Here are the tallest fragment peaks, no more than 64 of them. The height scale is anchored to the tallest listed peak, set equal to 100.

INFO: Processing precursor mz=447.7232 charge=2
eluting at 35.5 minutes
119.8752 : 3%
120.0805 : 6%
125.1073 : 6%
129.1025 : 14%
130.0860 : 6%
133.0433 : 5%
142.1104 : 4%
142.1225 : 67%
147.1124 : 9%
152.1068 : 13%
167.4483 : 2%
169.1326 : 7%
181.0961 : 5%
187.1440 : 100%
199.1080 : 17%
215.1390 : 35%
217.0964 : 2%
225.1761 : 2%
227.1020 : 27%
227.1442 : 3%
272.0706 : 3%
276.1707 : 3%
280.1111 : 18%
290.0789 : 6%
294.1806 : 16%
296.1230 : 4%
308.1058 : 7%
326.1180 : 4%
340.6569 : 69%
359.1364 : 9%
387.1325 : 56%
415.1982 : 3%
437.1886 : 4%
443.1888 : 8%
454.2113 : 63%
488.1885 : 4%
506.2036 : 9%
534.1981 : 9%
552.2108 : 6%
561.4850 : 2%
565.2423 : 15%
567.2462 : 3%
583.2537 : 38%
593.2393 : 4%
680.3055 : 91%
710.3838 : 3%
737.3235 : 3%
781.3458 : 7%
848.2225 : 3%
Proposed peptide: ITPEC[+57.0215]FK
Certainty: 99%
Error: +0.2 ppm | Share of listed intensity explained: 78% | Bond coverage: 5 of 6 | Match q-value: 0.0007 | Order not shown by the fragments: I1-T2
Peaks accounted for:
119.8752 : 3% = unknown
120.0805 : 6% = imm F
125.1073 : 6% = unknown
129.1025 : 14% = y1-H2O
130.0860 : 6% = y1-NH3
133.0433 : 5% = imm C(cam)
142.1104 : 4% = unknown
142.1225 : 67% = unknown
147.1124 : 9% = y1
152.1068 : 13% = unknown
167.4483 : 2% = unknown
169.1326 : 7% = unknown
181.0961 : 5% = int. TP-H2O
187.1440 : 100% = a2
199.1080 : 17% = int. TP
215.1390 : 35% = b2
217.0964 : 2% = unknown
225.1761 : 2% = unknown
227.1020 : 27% = int. PE
227.1442 : 3% = unknown
272.0706 : 3% = int. EC[+57.0215]-H2O
276.1707 : 3% = y2-H2O
280.1111 : 18% = int. C[+57.0215]F-CO
290.0789 : 6% = int. EC[+57.0215]
294.1806 : 16% = y2
296.1230 : 4% = unknown
308.1058 : 7% = int. C[+57.0215]F
326.1180 : 4% = unknown
340.6569 : 69% = y5^2
359.1364 : 9% = unknown
387.1325 : 56% = int. PEC[+57.0215]
415.1982 : 3% = unknown
437.1886 : 4% = y3-NH3
443.1888 : 8% = unknown
454.2113 : 63% = y3
488.1885 : 4% = unknown
506.2036 : 9% = unknown
534.1981 : 9% = int. PEC[+57.0215]F
552.2108 : 6% = unknown
561.4850 : 2% = unknown
565.2423 : 15% = y4-H2O
567.2462 : 3% = unknown
583.2537 : 38% = y4
593.2393 : 4% = unknown
680.3055 : 91% = y5
710.3838 : 3% = unknown
737.3235 : 3% = unknown
781.3458 : 7% = unknown
848.2225 : 3% = unknown

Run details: The peptides come from proteins digested with trypsin. Acquisition details: instrument Q Exactive HF, fragmentation HCD.